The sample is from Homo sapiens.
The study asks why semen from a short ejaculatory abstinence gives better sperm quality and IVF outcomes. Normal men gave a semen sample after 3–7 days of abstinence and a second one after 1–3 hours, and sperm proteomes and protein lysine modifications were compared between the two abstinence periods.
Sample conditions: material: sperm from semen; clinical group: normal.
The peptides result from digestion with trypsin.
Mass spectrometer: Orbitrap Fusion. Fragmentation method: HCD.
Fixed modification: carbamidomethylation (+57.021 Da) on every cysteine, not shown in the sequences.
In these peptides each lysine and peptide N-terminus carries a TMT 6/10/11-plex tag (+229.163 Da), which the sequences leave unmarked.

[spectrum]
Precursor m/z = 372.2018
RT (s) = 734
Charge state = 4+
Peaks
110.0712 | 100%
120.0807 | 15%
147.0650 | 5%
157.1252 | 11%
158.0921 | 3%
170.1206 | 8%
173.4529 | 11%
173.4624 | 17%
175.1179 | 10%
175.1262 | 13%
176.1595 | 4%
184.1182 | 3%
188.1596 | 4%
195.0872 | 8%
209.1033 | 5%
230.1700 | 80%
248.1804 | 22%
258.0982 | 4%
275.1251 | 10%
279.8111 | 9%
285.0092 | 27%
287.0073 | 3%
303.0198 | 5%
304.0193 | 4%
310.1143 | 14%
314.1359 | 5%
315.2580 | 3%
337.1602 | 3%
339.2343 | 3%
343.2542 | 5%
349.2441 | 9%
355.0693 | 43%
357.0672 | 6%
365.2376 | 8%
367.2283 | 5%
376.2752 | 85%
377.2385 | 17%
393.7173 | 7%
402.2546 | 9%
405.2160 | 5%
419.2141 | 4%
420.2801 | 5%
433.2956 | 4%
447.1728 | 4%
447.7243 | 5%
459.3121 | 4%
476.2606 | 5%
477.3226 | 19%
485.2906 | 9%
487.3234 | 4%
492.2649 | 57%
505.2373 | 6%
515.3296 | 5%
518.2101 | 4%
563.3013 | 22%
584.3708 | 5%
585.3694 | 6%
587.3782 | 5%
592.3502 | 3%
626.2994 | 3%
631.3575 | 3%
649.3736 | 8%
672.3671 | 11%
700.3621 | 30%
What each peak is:
y1+ +K 376.2752
y2+ +T 477.3226
y3+ +D 592.3502
y4+ +G 649.3736
y5++ +H 393.7173
b1+ +F 377.2385
b2+ +N[+0.9840] 492.2649
b3+ +A 563.3013
b4+ +H 700.3621
b5++ +H 419.2141
b5+++ 279.8111
b6++ +G 447.7243
b7++ +D 505.2373
b7+++ 337.1602
y2-H2O+ 459.3121
y4-H2O+ 631.3575
a1+ 349.2441
a4+ 672.3671
internal-HG 195.0872
internal-AH 209.1033
internal-HH 275.1251
internal-HGD 310.1143
internal-HHGD 447.1728
immonium H 110.0712
immonium F 120.0807
tag ion 230.1700
Suggested sequence: FN[+0.9840]AHHGDTK
Match confidence: very high, 99%
Bonds covered: 8 of 8; Order not fixed by the main ion series: none